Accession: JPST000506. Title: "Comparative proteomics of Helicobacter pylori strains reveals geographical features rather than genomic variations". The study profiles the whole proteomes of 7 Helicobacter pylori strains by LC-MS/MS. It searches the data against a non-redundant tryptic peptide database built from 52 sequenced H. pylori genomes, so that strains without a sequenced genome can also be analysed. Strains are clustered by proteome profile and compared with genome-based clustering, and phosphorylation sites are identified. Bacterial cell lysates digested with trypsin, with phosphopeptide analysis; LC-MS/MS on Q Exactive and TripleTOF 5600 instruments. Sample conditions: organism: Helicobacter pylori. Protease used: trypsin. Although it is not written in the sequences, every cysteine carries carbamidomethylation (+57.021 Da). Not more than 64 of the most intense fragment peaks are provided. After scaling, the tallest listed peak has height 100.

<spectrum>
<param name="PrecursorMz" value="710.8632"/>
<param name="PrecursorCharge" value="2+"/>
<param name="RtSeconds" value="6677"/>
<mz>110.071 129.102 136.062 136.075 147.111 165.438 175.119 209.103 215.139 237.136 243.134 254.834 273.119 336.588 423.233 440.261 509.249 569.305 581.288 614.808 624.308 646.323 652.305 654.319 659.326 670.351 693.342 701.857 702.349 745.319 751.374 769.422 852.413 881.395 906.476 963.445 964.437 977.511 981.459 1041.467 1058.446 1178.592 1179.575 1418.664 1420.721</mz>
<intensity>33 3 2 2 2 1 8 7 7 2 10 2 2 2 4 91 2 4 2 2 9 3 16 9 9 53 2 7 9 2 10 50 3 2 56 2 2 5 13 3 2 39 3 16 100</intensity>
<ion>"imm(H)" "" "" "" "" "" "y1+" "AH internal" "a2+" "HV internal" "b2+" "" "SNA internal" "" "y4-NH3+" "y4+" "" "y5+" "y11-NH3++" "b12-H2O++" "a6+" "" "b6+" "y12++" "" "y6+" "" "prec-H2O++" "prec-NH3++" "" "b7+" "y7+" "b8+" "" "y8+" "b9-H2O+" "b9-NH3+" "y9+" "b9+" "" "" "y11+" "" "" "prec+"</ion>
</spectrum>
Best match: LESNAHVTEPPAR
How sure: confident, 99%
Other contenders: none
Modified residues: none; Chemical formula: C60H97N19O21; Error: +0.8 ppm; Explained intensity: 91%; Bond coverage: 9 of 12; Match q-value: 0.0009; Taxon: Helicobacter pylori; Precursor neutral mass: 1419.712 Da; Order not fixed by the main ion series: S3-N4, P10-A12